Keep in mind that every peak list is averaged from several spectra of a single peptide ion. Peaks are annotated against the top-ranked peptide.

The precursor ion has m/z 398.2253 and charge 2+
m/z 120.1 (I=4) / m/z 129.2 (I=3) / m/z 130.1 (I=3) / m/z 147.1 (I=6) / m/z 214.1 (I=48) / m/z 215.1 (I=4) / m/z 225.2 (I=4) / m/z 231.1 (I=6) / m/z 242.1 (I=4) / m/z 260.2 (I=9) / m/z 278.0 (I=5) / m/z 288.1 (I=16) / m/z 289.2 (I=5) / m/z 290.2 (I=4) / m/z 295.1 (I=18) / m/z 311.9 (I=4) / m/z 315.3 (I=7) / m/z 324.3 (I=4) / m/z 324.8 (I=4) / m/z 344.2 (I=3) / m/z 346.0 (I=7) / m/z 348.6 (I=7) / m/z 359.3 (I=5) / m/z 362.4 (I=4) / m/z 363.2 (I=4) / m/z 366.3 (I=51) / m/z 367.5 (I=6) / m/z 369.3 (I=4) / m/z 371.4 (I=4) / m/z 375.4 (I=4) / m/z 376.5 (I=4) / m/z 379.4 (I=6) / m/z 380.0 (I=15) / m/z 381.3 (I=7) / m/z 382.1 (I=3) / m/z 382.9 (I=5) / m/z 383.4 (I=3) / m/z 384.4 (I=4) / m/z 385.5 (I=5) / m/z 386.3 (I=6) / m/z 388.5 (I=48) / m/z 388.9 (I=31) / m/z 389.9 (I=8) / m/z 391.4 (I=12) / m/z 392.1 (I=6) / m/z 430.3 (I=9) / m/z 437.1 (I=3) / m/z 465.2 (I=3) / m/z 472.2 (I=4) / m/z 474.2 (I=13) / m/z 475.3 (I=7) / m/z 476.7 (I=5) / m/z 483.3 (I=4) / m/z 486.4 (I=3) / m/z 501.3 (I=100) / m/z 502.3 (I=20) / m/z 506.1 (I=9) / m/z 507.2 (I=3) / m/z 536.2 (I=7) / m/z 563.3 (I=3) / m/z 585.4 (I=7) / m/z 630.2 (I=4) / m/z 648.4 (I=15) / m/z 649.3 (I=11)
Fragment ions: 147.1 [y1 +K], 260.2 [y2 +L], 359.3 [y3 +V], 430.3 [y4 +A], 501.3 [y5 +A], 648.4 [y6 +M[Oxidation]], 295.1 [b2 +FM[Oxidation]], 366.3 [b3 +A], 437.1 [b4 +A], 536.2 [b5 +V], 388.9 [precursor-18^2], 502.3 [y5 13C]
Sequence: FM[Oxidation]AAVLK (near certain, 99%)
Elemental formula: C37H62N8O9S | Share of listed intensity explained: 42% | Cleavages seen: 6 of 6 | Species: Schizosaccharomyces pombe | Residues whose order the peaks leave open: none

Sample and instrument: The sample was prepared from Schizosaccharomyces pombe. How were the ions fragmented? By CID. Fragment m/z values are accurate only to about 0.5.